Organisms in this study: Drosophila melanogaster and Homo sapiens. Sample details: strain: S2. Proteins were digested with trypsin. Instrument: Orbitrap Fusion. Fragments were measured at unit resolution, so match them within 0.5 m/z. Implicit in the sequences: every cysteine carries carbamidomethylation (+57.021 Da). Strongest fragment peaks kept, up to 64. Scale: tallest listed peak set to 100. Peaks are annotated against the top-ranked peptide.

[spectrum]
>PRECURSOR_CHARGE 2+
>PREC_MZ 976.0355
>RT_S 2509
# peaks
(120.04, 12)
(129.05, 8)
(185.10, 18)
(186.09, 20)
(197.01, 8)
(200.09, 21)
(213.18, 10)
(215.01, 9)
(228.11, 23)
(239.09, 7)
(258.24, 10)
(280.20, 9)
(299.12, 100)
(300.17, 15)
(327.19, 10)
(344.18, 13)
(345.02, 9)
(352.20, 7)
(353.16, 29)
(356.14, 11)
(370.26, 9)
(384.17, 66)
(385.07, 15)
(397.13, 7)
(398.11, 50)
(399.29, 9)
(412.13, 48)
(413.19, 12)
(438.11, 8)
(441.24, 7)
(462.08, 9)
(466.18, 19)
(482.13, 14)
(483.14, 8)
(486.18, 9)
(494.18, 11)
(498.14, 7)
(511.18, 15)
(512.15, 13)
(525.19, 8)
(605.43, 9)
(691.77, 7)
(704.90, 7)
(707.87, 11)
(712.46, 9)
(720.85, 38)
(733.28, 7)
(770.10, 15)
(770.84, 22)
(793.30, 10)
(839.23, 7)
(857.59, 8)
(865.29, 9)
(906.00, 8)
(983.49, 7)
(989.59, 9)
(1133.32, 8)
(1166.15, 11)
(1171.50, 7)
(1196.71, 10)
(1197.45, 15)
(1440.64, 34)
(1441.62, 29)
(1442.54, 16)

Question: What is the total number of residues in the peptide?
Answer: The peptide has 17 residues.

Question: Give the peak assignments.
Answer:
ion	m/z
b3	299.12
a4	384.17
b4	412.13
y12++	720.85
y12	1440.64
y12 13C	1441.62
y13++	770.84
b2	185.10
b5	511.18
immonium F	120.04
b4 13C	413.19
b5-NH3	494.18
y3-H2O	327.19
y5	605.43
y6	733.28

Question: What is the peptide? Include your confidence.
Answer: IANIVPFGCFVQLFGLR
Certainty: 99%
Other possibilities: none found